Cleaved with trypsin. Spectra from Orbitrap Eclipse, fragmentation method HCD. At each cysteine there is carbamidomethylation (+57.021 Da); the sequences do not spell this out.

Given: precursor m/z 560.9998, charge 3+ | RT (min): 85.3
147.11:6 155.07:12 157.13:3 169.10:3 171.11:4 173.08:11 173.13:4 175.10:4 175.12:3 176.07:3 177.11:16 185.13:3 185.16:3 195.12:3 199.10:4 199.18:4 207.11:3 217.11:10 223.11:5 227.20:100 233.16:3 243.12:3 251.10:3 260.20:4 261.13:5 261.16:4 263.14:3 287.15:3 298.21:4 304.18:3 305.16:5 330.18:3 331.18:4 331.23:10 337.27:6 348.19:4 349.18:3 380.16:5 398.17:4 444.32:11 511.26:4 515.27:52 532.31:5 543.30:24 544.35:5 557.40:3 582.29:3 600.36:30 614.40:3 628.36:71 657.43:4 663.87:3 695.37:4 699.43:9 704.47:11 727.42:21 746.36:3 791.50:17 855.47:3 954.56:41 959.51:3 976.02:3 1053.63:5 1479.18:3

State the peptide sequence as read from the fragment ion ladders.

Precursor m/z 560.9998, charge 3+, neutral mass 1679.978 Da.

The y-ion series, read from the C-terminus, with a start of 19.018 (water plus a proton):
y1 147.11: +128.09 = K
y2 260.20: +113.09 = L/I
y3 331.23: +71.03 = A
y4 444.32: +113.09 = L/I
y5 557.40: +113.08 = L/I
y6 704.47: +147.07 = F
y7 791.50: +87.03 = S
y8 954.56: +163.06 = Y
y9 1053.63: +99.07 = V
Interval from the last y ion to the full peptide (MH+): 627.35 = an unassigned stretch

The b series is read from the N-terminus and starts from a proton (1.007):
b2 304.18: +303.17 = possibly F + R (order not shown)
b4 515.27: +211.09 = possibly N + P (order not shown)
b5 628.36: +113.09 = L/I
b6 727.42: +99.06 = V

Partial sequence: [303.17 Da][211.09 Da]LVYSFLLALK. Read L as L or I.

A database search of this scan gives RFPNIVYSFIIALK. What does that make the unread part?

RF accounts for the 303.17 gap (calc. 303.170).
PN accounts for the 211.09 gap (calc. 211.096).
Total: 1679.976 Da calculated, 1679.978 Da from the precursor.

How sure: 0.99
Marked peaks: 147.11 [y1]; 157.13 [IA-CO internal]; 185.13 [IA internal]; 223.11 [YS-CO internal]; 233.16 [FI-CO internal]; 251.10 [YS internal]; 260.20 [y2]; 261.16 [FI internal]; 263.14 [VY internal]; 287.15 [b2-NH3]; 298.21 [IIA internal]; 304.18 [b2]; 330.18 [SFI-H2O internal]; 331.23 [y3]; 348.19 [SFI internal]; 380.16 [YSF-H2O internal]; 398.17 [YSF internal]; 444.32 [y4]; 511.26 [YSFI internal]; 515.27 [b4]; 557.40 [y5]; 600.36 [a5]; 628.36 [b5]; 699.43 [a6]; 704.47 [y6]; 727.42 [b6]; 791.50 [y7]; 954.56 [y8]; 959.51 [b8-H2O]; 1053.63 [y9]